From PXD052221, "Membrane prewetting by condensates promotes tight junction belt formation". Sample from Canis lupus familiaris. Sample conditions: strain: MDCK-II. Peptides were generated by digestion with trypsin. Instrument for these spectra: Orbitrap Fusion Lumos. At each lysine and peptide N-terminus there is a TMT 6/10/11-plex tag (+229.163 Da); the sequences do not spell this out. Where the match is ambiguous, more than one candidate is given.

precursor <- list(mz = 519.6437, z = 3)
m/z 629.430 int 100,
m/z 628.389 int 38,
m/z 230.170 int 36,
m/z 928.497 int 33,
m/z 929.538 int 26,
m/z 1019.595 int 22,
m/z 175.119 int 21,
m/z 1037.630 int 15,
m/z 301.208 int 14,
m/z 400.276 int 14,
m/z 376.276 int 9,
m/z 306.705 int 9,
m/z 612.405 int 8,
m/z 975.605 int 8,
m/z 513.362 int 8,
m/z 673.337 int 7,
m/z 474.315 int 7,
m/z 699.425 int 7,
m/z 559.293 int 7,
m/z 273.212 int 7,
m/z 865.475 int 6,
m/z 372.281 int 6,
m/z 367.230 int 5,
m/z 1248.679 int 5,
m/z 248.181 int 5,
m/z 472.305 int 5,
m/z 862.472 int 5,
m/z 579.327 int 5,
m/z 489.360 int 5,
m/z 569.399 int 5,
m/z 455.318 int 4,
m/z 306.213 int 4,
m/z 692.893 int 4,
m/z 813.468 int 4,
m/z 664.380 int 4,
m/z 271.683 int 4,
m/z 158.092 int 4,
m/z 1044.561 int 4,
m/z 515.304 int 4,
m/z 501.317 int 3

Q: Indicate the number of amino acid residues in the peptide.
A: It contains 10 residues.

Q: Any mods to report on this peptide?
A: None to report.

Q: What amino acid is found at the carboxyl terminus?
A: Arginine, written R.

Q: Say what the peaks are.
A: 629.430 -> y3 | 628.389 -> b4 | 230.170 -> tag ion | 928.497 -> b7 | 929.538 -> y6 | 175.119 -> y1 | 301.208 -> b1 | 400.276 -> b2 | 306.705 -> y3-NH3^2 | 612.405 -> y3-NH3 | 513.362 -> b3 | 699.425 -> b5 | 273.212 -> a1 | 372.281 -> a2 | 579.327 -> y8^2 | 455.318 -> internal-PK | 813.468 -> b6 | 158.092 -> y1-NH3 | 1044.561 -> y7

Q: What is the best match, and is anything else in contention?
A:
- AVLDANDPKR (secure)

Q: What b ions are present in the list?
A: b1, b2, b3, b4, b5, b6 and b7.

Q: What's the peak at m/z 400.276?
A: mz=400.276; ion=b2; description=the first 2 residues (AV), charge 1+

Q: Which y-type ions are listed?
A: y1, y3, y6, y7 and y8.

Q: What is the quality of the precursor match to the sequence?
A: The computed m/z is 519.6435; the error is therefore +0.3 ppm.